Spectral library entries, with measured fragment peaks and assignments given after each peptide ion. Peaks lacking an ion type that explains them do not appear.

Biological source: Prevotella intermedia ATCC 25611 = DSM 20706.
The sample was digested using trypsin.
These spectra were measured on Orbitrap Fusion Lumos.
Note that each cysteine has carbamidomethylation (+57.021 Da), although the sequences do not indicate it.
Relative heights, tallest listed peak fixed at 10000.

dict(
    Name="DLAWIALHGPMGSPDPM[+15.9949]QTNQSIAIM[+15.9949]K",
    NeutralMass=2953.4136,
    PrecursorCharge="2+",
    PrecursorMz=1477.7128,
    mass=np.array([129.1022, 147.1127, 159.0916, 230.1504, 294.1494, 300.1554, 343.2352, 407.2334, 414.2713, 478.2689, 486.2352, 599.3179, 642.3601, 670.3566, 783.4391, 892.5047, 920.4979, 977.5184, 1329.6813, 1330.6832, 1561.7531, 1562.7529]),
    I=np.array([1584, 1923, 4583, 1656, 3369, 3879, 1849, 2742, 3215, 3701, 8320, 4346, 2030, 10000, 2715, 2205, 7852, 2074, 2251, 3503, 5864, 8232]),
    ann=["y(1)-H2O", "y(1)", "imm W", "y(2)-CH4SO", "y(2)", "b(3)", "y(3)-CH4SO", "y(3)", "y(4)-CH4SO", "y(4)", "b(4)", "b(5)", "a(6)", "b(6)", "b(7)", "a(8)", "b(8)", "b(9)", "y(12)-CH4SO", "y(12)-CH4SO isotope", "b(15)", "b(15) isotope"]
)
Probability: 98%

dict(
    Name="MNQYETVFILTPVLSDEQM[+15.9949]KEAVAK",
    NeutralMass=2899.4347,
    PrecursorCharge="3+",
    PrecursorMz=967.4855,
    mass=np.array([120.0807, 147.1127, 169.1335, 197.1284, 201.1235, 215.1390, 218.1500, 229.0643, 233.1649, 243.1089, 246.0908, 247.1443, 261.1600, 264.1346, 292.1295, 310.2128, 317.2187, 348.1921, 357.1230, 360.2286, 374.1497, 374.2442, 376.1506, 388.2561, 394.1615, 406.1726, 461.2765, 475.2923, 477.2351, 537.2133, 645.3940, 748.9026, 780.9018, 799.4264, 831.4256, 887.9675, 1018.0437, 1049.5300, 1164.5581, 1187.5908, 1251.5894, 1300.6736, 1364.6720, 1496.7954, 1560.7928, 1597.8441, 1661.8417, 1774.9257]),
    I=np.array([1815, 1231, 1671, 2416, 1453, 1562, 3257, 1510, 3040, 3545, 5366, 1769, 3997, 1473, 1245, 1735, 1187, 2842, 2262, 1787, 7231, 1489, 1577, 1395, 1176, 1169, 1943, 1501, 1172, 1805, 1359, 2976, 6724, 1207, 2793, 1676, 1420, 1554, 1263, 2462, 3977, 1813, 2563, 7158, 10000, 1979, 2917, 1577]),
    ann=["imm F", "y(1)", "internal-PV-CO", "internal-PV", "y(2)-NH3", "internal-LT", "y(2)", "b(2)-NH3", "internal-FI-CO", "internal-NQ", "b(2)", "internal-VF", "internal-FI", "internal-QY-CO", "internal-QY", "internal-PVL", "y(3)", "internal-TVF", "b(3)-NH3", "internal-VFI", "b(3)", "internal-FIL", "internal-YET-H2O", "y(4)", "internal-YET", "internal-NQY", "internal-TVFI", "internal-FILT", "internal-ETVF", "b(4)", "y(6)", "y(14)-CH4SO++", "y(14)++", "y(15)-CH4SO++", "y(15)++", "y(16)++", "y(18)++", "y(9)", "y(10)", "y(11)-CH4SO", "y(11)", "y(12)-CH4SO", "y(12)", "y(14)-CH4SO", "y(14)", "y(15)-CH4SO", "y(15)", "y(16)"]
)
Probability: 99%

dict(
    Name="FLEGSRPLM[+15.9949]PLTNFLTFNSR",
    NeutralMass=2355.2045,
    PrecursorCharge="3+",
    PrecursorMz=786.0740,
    mass=np.array([120.0805, 175.1185, 183.1488, 211.1448, 215.1390, 216.0972, 233.1648, 261.1598, 262.1193, 294.1816, 300.1548, 312.1926, 363.1651, 376.1927, 390.2058, 523.2633, 524.2694, 573.3023, 624.3115, 690.3604, 737.3939, 780.0660, 884.4624, 900.4829, 952.0120, 952.5132, 975.5045, 983.5281, 984.0103, 998.5043, 1016.5352, 1040.0239, 1047.5298, 1048.5333, 1073.0762, 1082.5292, 1099.5531, 1105.0785, 1212.6417, 1292.6658, 1309.6880]),
    I=np.array([7212, 969, 2167, 802, 545, 747, 10000, 3840, 585, 864, 536, 526, 520, 926, 609, 1301, 2163, 807, 5112, 832, 5054, 520, 2515, 1113, 1973, 2798, 1126, 1832, 3450, 4663, 5298, 1206, 5869, 7329, 826, 770, 6602, 894, 561, 545, 3135]),
    ann=["imm F", "y(1)", "internal-PL-CO", "internal-PL", "internal-LT", "internal-TN", "a(2)", "b(2)", "internal-NF", "internal-PLT-H2O", "internal-LEG", "internal-PLT", "internal-TNF", "y(3)", "b(3)", "y(4)", "b(9)++", "internal-PLTNF", "y(5)", "b(6)", "y(6)", "prec-H2O+++", "y(7)", "b(8)", "y(17)-CH4SO++", "y(17)-CH4SO++ isotope", "y(17)-NH3++", "b(9)-CH4SO", "y(17)++", "y(8)", "y(18)-CH4SO++", "y(18)-NH3++", "b(9)", "y(18)++", "y(19)-CH4SO++", "y(9)-NH3", "y(9)", "y(19)++", "y(10)", "y(11)-NH3", "y(11)"]
)
Probability: 99%

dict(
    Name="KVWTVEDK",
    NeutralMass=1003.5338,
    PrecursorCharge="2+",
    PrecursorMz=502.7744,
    mass=np.array([84.0804, 101.1070, 102.0549, 129.1021, 130.0859, 147.1127, 258.1566, 262.1397, 373.1722, 391.1785, 490.2530, 516.2462, 591.2990, 777.3790, 858.4324, 876.4470]),
    I=np.array([4749, 635, 629, 10000, 2114, 2289, 712, 2198, 582, 471, 1201, 704, 1356, 4504, 556, 2391]),
    ann=["imm K-NH3", "a(1)", "imm E", "y(1)-H2O", "y(1)-NH3", "y(1)", "b(4)++", "y(2)", "y(3)-H2O", "y(3)", "y(4)", "internal-WTVE", "y(5)", "y(6)", "b(7)", "y(7)"]
)
Probability: 99%

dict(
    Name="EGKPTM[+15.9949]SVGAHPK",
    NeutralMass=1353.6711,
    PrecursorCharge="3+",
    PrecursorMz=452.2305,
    mass=np.array([110.0709, 129.1019, 130.0861, 147.1126, 169.0600, 186.1235, 226.1548, 235.1186, 244.1652, 255.1449, 266.1245, 297.1563, 321.6493, 328.1320, 339.1900, 346.1430, 363.2140, 365.1660, 365.1936, 381.2245, 495.2556, 509.2828, 520.7632, 596.3029, 608.3515, 613.3216, 642.2914, 695.3831, 729.3228, 747.3328]),
    I=np.array([2037, 2878, 338, 594, 322, 351, 916, 329, 3752, 262, 4492, 472, 771, 315, 372, 309, 321, 501, 567, 951, 1116, 10000, 302, 710, 1648, 250, 1038, 2181, 1489, 467]),
    ann=["imm H", "y(1)-H2O", "y(1)-NH3", "y(1)", "b(2)-H2O", "internal-GK", "y(2)-H2O", "internal-HP", "y(2)", "y(5)++", "internal-GAH", "b(3)-H2O", "b(6)-H2O++", "internal-PTM[+15.9949]-H2O", "y(7)-H2O++", "internal-PTM[+15.9949]", "y(3)-H2O", "b(7)-H2O++", "internal-VGAH", "y(3)", "b(5)-H2O", "y(5)", "y(10)++", "b(6)-CH4SO", "y(6)", "y(12)++", "b(6)-H2O", "y(7)", "b(7)-H2O", "b(7)"]
)
Probability: 99%